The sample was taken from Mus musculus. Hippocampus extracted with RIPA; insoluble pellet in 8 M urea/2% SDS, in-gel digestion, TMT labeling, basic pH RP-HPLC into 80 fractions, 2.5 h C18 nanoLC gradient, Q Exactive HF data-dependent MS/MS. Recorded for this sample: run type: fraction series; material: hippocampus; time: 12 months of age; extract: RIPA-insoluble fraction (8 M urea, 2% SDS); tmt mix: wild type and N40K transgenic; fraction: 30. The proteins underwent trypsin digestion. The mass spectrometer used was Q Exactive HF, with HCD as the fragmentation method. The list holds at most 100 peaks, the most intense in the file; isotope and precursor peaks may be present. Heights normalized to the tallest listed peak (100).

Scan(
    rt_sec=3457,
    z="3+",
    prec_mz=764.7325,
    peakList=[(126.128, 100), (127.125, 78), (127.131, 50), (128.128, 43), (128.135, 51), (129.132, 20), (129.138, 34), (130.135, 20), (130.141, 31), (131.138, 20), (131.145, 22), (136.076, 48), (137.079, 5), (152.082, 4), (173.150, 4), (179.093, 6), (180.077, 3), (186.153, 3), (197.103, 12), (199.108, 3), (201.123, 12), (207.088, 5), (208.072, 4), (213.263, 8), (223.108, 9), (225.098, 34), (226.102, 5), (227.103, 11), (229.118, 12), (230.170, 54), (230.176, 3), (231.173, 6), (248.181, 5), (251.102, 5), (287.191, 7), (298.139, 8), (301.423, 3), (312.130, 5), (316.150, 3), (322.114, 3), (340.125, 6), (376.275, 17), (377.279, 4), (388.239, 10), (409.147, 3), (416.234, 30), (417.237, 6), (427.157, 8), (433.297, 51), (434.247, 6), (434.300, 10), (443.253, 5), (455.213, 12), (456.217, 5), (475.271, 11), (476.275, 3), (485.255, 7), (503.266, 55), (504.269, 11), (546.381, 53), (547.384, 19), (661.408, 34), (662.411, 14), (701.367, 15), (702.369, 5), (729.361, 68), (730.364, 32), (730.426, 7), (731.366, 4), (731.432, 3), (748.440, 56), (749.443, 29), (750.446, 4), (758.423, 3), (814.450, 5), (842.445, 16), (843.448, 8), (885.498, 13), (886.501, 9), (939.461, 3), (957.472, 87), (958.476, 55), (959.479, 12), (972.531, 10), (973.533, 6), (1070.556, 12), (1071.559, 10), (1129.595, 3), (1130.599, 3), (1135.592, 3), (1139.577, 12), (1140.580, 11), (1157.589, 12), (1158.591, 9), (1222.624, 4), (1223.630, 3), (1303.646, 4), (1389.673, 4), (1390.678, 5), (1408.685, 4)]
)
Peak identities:
126.13: tag reporter
127.13: tag reporter
127.13: tag reporter
128.13: tag reporter
128.14: tag reporter
129.13: tag reporter
129.14: tag reporter
130.14: tag reporter
130.14: tag reporter
131.14: tag reporter
131.15: tag reporter
136.08: Y immonium
137.08: Y immonium isotope
197.10: int(SH-CO)
199.11: int(PE-CO)
201.12: int(LS)
207.09: int(SH-H2O)
223.11: int(SY-CO)
225.10: int(SH)
226.10: int(SH) isotope
227.10: int(PE)
229.12: int(LD)
230.17: tag ion
231.17: tag ion isotope
251.10: int(SY)
287.19: b1+
298.14: int(DLS-H2O)
312.13: int(SHS)
316.15: int(DLS)
322.11: int(HSD-H2O)
340.13: int(HSD)
376.28: y1+
377.28: y1+ isotope
388.24: a2+
416.23: b2+
417.24: b2+ isotope
427.16: int(SHSD)
433.30: y2+
434.25: y6-H2O++
434.30: y2+ isotope
443.25: y6++
455.21: int(PELD)
456.22: int(PELD) isotope
475.27: a3+
476.28: a3+ isotope
485.26: b3-H2O+
503.27: b3+
504.27: b3+ isotope
546.38: y3+
547.38: y3+ isotope
661.41: y4+
662.41: y4+ isotope
701.37: a5+
702.37: a5+ isotope
729.36: b5+
730.36: b5+ isotope
730.43: y5-H2O+
731.37: b5+ 2nd isotope
731.43: y5-H2O+ isotope
748.44: y5+
749.44: y5+ isotope
750.45: y5+ 2nd isotope
814.45: a6+
842.45: b6+
843.45: b6+ isotope
885.50: y6+
886.50: y6+ isotope
939.46: b7-H2O+
957.47: b7+
958.48: b7+ isotope
959.48: b7+ 2nd isotope
972.53: y7+
973.53: y7+ isotope
1070.56: b8+
1071.56: b8+ isotope
1129.60: a9+
1130.60: a9+ isotope
1135.59: y8+
1139.58: b9-H2O+
1140.58: b9-H2O+ isotope
1157.59: b9+
1158.59: b9+ isotope
1222.62: y9+
1223.63: y9+ isotope
1389.67: b11-H2O+
1390.68: b11-H2O+ isotope
Best candidate: [TMT6plex]-GESPELDLSYSHSDLGK[TMT6plex] (prob. 0.99)
Formula: C94[13C]8H160N22[15N]2O35
Monoisotopic mass: 2291.1687 Da
Backbone bonds with an ion: 15 of 16
From protein: Myelin-associated glycoprotein (Mag, P20917)
Position in protein: 589-605
Order not fixed by the main ion series: P4-E5